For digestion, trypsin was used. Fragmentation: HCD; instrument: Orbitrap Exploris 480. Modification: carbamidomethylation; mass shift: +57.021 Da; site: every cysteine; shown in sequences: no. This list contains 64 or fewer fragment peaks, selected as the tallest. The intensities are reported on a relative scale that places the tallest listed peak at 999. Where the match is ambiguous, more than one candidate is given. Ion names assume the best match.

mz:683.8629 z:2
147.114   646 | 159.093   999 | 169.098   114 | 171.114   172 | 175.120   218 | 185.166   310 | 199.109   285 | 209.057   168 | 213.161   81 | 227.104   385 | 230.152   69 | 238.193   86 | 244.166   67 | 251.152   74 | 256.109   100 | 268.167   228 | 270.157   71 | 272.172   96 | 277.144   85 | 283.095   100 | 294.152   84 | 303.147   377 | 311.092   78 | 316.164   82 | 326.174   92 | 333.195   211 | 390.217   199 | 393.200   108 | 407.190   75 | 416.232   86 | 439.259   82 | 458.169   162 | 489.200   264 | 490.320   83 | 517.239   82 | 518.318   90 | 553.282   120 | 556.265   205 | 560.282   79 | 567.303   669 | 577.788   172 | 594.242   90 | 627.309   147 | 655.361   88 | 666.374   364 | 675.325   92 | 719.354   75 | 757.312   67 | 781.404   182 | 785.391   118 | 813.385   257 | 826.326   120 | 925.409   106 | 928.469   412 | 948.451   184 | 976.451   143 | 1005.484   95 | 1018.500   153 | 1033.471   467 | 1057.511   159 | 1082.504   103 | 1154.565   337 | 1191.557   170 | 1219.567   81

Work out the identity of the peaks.
- y1, 175.12
- y5, 567.30
- y6, 666.37
- y7, 781.40
- y8, 928.47
- y9, 1057.51
- y10, 1154.57
- y10^2, 577.79
- b2, 213.16
- b4, 439.26
- a2, 185.17
- PEFD internal, 489.20

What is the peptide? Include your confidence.
VIPEFDVPGHTR
Assignment confidence: 99%
Runners-up: n/a
Likely also present: HRFDAWYGWK, charge 2, m/z 683.33; its peaks: y1 147.11, y2 333.20, y3 390.22, y4 553.28, b4 556.27, b5 627.31, b6 813.39, b7 976.45, b8 1033.47